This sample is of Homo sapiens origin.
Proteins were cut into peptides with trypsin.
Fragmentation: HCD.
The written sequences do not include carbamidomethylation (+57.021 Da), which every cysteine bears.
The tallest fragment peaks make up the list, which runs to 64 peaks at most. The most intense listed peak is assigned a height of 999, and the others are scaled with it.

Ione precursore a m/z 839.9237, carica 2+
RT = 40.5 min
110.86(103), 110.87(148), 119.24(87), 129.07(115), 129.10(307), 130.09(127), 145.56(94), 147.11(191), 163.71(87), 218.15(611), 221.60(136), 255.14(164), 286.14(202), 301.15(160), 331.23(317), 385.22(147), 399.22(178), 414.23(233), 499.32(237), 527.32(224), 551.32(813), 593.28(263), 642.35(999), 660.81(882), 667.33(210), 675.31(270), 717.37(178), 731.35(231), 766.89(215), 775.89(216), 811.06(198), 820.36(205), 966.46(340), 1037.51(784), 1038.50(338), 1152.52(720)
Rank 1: KGDLLN[+0.9840]AHYDGYLAK
Est. probability: 0.99
PTMs: deamidation on N6; Elemental formula: C76H115N19O24; Bonds covered: 11 of 14; Precursor neutral mass: 1677.833 Da; Residues the ladder does not order: G2-D3, H8-D10
Marked peaks: 642.35 b6 | 551.32 y5 | 1037.51 y9 | 1152.52 y10 | 218.15 y2 | 966.46 y8 | 331.23 y3 | 129.10 y1-18 | 593.28 b11(2+) | 499.32 a5 | 414.23 b4 | 731.35 b13(2+) | 527.32 b5 | 775.89 y14(2+) | 766.89 b14(2+) | 147.11 y1 | 399.22 int(GDLL) | 301.15 b3 | 130.09 y1-17